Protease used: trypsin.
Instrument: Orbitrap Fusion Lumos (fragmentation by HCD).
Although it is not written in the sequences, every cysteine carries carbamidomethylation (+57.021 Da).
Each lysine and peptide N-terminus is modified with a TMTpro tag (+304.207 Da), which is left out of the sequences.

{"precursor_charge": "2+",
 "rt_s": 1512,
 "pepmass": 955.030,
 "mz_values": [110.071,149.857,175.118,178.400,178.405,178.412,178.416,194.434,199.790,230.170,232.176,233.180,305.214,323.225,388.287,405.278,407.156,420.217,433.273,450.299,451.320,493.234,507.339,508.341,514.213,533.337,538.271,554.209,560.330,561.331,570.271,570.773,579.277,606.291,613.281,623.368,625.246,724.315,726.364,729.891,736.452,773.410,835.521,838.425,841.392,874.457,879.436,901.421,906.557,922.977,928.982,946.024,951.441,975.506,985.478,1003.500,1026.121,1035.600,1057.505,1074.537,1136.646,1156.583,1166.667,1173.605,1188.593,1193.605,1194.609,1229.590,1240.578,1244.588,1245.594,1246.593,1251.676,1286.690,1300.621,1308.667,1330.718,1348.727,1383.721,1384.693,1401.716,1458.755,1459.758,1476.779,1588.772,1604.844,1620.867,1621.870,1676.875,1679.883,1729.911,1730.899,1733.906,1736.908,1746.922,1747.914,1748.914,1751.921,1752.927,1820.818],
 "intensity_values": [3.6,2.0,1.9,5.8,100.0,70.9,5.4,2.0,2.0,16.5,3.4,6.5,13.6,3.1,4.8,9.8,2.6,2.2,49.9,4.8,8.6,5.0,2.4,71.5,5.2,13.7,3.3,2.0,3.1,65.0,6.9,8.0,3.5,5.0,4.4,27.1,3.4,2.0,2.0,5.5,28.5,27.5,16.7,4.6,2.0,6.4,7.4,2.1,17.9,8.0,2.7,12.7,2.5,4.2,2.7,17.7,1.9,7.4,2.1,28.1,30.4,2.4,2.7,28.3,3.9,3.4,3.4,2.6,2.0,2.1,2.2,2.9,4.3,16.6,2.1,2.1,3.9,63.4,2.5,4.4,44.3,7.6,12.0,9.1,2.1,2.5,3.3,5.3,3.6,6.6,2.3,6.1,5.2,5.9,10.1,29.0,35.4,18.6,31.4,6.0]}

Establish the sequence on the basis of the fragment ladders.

Precursor (2+) at m/z 955.030: neutral mass 1908.045 Da.

y ladder, starting at 19.018 for water plus a proton, read from the C-terminus:
y1 451.320: +432.302 = K(+304.21)
y2 508.341: +57.021 = G
y3 623.368: +115.027 = a mass that would fit D
y4 736.452: +113.084 = L/I
y5 835.521: +99.069 = V
y6 906.557: +71.036 = A
y7 1035.600: +129.043 = E
y8 1136.646: +101.046 = T
y9 1251.676: +115.030 = D
y10 1348.727: +97.051 = P
y11 1476.779: +128.052 = Q
Beyond the last y ion, up to the whole peptide (MH+): 432.27 = Q with the terminal +304.21

From a start of one proton (1.007), the b ions read from the N-terminal end:
b1 433.273: +432.266 = Q with the terminal +304.21
b2 561.331: +128.058 = Q
b4 773.410: +212.079 = maybe D + P; order not shown
b5 874.457: +101.047 = T
b6 1003.500: +129.043 = E
b7 1074.537: +71.037 = A
b8 1173.605: +99.068 = V
b9 1286.690: +113.085 = L/I
b10 1401.716: +115.026 = a mass that would fit D
Gap between the last b ion and the whole peptide (MH+, less water): 489.33 = maybe G + K(+304.21); order not shown

Partial sequence: QQPDTEAVL{115.026}GK. Any L could be I.

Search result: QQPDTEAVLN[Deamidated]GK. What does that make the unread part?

115.026 Da is N[Deamidated], whose residues add up to 115.027.
Calculated mass 1908.045 Da; observed 1908.045 Da.

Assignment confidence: 99%
Peak annotations: 305.21 = tag ion; 405.28 = a1; 433.27 = b1; 451.32 = y1; 508.34 = y2; 514.21 = int. PDTEA; 533.34 = a2; 561.33 = b2; 613.28 = int. PDTEAV; 623.37 = y3; 729.89 = y11-H2O^2; 736.45 = y4; 773.41 = b4; 835.52 = y5; 874.46 = b5; 906.56 = y6; 946.02 = precursor-H2O^2; 975.51 = a6; 1003.50 = b6; 1035.60 = y7; 1057.51 = b7-NH3; 1074.54 = b7; 1136.65 = y8; 1156.58 = b8-NH3; 1173.61 = b8; 1251.68 = y9; 1286.69 = b9; 1330.72 = y10-H2O; 1348.73 = y10; 1384.69 = b10-NH3; 1401.72 = b10; 1459.76 = y11-NH3; 1476.78 = y11